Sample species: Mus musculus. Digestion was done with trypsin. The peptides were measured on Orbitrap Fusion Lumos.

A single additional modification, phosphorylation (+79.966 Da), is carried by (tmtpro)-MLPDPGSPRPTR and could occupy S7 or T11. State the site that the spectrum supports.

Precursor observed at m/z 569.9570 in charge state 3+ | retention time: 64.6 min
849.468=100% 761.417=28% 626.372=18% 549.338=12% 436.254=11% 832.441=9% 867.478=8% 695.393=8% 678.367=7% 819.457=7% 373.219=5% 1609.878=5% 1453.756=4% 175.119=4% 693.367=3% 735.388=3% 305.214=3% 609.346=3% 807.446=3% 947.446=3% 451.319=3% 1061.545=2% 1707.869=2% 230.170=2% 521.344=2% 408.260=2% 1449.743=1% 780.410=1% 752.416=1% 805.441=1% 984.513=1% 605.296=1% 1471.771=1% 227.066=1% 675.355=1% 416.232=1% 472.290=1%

Checked against y3 at 373.219 and y5 at 626.372: S7 fits, no fit for T11. Position of the modification: S7. Written out: (tmtpro)-MLPDPGS(ph)PRPTR.

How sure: firm, 99%
Annotated peaks: [(175.119, "y1"), (305.214, "cleaved tag"), (373.219, "y3"), (408.260, "a1"), (436.254, "b1"), (521.344, "a2"), (549.338, "b2"), (609.346, "y5-NH3"), (626.372, "y5"), (695.393, "y6-H3PO4"), (752.416, "y7-H3PO4"), (761.417, "b4"), (849.468, "y8-H3PO4"), (947.446, "y8"), (984.513, "b7-H3PO4"), (1061.545, "y10-H3PO4")]